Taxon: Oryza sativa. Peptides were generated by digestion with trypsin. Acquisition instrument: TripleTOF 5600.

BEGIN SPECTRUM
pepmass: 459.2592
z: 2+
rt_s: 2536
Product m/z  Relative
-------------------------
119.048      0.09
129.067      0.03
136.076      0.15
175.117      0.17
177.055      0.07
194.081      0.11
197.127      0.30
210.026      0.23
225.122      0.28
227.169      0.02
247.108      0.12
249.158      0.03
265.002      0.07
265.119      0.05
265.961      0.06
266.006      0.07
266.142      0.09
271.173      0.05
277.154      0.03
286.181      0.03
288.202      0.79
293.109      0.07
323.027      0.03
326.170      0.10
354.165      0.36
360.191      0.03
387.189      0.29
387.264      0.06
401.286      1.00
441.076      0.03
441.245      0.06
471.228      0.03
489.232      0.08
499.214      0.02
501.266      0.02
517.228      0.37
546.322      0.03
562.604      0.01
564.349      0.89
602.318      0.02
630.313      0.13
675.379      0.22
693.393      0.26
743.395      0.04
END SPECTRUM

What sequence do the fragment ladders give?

Charge 2+ and m/z 459.2592 put the neutral mass of the precursor at 916.504 Da.

Take water plus a proton (19.018) as the start and read the y series from the C-terminus:
y1 175.117: +156.099 = R
y2 288.202: +113.085 = L/I
y3 401.286: +113.084 = L/I
y4 564.349: +163.063 = Y
y5 693.393: +129.044 = E
From: last y ion; to: whole peptide (MH+); difference: 224.12 = a stretch that the mass alone does not identify

Take a proton (1.007) as the start and read the b series from the N-terminus:
b(n) 225.122: +224.115 = a stretch that the mass alone does not identify
b(n) 354.165: +129.043 = E
b(n) 517.228: +163.063 = Y
b(n) 630.313: +113.085 = L/I
b(n) 743.395: +113.082 = L/I
From the final b ion to the full peptide (MH+, water subtracted): 156.11 = R

What the steps support is <gap 224.115>EYLLR; they leave the rest open. L = Leu or Ile.

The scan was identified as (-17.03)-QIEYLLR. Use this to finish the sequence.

Gap 224.115 -> (-17.03)-QI (224.116)
The peptide's calculated mass is 916.502 Da.

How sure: 95%
Assigned peaks: imm Y (136.076); y1 (175.117); a2 (197.127); b2 (225.122); int. YL-CO (249.158); y2-NH3 (271.173); int. YL (277.154); y2 (288.202); a3 (326.170); b3 (354.165); y3 (401.286); a4 (489.232); b4-H2O (499.214); b4 (517.228); y4 (564.349); a5 (602.318); b5 (630.313); y5-H2O (675.379); y5 (693.393); b6 (743.395)